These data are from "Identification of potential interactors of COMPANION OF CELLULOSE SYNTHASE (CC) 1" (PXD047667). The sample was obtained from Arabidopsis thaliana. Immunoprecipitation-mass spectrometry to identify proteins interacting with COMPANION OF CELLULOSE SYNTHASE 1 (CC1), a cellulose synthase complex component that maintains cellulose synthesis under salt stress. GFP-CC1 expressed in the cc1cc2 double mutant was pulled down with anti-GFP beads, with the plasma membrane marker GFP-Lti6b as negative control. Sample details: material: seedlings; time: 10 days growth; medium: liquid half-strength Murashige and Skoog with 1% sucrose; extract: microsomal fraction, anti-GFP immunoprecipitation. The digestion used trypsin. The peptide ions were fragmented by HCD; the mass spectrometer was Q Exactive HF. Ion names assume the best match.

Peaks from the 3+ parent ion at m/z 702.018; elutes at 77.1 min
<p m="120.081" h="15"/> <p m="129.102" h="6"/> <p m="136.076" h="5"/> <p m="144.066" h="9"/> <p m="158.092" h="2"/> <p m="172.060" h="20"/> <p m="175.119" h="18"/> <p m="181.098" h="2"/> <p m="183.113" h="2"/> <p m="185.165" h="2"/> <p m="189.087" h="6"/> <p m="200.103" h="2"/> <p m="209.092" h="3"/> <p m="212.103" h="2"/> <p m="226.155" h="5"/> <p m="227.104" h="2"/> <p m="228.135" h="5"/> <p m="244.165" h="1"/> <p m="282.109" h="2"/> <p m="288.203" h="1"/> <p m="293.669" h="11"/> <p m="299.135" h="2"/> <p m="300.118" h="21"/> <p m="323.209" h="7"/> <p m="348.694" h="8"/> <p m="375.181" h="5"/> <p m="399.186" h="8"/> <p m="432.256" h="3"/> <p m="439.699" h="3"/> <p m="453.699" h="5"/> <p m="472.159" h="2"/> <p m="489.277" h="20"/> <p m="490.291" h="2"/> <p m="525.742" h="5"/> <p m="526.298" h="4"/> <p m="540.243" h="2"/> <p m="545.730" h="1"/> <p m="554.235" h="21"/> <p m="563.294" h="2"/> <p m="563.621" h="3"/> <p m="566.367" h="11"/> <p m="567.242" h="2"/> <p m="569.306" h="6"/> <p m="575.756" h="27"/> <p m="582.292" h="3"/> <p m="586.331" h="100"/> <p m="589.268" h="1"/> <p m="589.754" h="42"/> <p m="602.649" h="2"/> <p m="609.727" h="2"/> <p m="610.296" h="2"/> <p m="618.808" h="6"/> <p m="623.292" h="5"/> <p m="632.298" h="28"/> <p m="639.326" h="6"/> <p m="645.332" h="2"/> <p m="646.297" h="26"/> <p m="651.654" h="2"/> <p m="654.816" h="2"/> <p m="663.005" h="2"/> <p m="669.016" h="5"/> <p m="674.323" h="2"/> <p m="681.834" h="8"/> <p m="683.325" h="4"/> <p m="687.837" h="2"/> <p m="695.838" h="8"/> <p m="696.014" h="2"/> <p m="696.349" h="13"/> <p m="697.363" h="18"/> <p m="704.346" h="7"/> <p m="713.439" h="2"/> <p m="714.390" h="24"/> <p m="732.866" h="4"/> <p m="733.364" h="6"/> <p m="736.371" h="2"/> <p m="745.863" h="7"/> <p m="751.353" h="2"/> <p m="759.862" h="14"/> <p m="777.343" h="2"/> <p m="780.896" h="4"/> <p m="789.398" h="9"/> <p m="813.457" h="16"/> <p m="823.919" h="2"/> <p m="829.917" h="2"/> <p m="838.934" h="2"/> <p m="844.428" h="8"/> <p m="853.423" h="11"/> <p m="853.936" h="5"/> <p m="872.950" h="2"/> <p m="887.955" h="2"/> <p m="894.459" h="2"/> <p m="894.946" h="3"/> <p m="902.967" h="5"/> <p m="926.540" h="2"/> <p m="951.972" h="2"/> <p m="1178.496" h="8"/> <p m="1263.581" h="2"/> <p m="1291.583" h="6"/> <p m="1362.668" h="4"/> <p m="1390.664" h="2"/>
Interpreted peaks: -
Candidates: unidentified
Neutral mass: 2103.032 Da